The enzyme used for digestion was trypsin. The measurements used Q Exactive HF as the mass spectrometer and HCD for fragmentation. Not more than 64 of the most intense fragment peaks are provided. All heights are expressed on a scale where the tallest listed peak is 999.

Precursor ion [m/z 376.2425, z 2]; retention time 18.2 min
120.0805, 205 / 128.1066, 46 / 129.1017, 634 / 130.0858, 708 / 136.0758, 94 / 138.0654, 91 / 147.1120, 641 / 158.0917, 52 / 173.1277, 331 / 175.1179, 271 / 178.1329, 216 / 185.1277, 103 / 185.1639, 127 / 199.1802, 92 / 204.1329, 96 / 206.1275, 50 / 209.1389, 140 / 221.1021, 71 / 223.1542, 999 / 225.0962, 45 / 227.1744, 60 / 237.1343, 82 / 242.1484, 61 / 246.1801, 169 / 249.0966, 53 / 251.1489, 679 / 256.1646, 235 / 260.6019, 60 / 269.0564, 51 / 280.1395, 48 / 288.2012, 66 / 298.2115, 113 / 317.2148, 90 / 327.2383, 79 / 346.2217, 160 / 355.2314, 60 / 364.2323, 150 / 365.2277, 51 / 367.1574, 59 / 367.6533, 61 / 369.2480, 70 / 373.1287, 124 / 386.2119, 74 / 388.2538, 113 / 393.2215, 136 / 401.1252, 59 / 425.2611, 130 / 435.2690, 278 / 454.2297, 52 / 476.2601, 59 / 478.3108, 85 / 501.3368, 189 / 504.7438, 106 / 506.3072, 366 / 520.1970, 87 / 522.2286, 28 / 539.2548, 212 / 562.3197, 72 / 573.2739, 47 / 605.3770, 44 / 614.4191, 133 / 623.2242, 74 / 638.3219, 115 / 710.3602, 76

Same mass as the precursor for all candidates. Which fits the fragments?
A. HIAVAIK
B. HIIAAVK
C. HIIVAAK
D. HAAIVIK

The answer is B, HIIAAVK.

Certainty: very strong, 99%
Labelled peaks:
mz,ion
129.10,y1-H2O
130.09,y1-NH3
147.11,y1
185.13,int IA
199.18,int II-CO
223.15,a2
227.17,int II
242.15,int AAV
246.18,y2
251.15,b2
256.16,int IAA
298.21,int IIA
317.21,y3
346.22,b3-H2O
355.23,int IAAV
364.23,b3
369.25,int IIAA
388.25,y4
435.27,b4
478.31,a5
501.34,y5
506.31,b5
605.38,b6
614.42,y6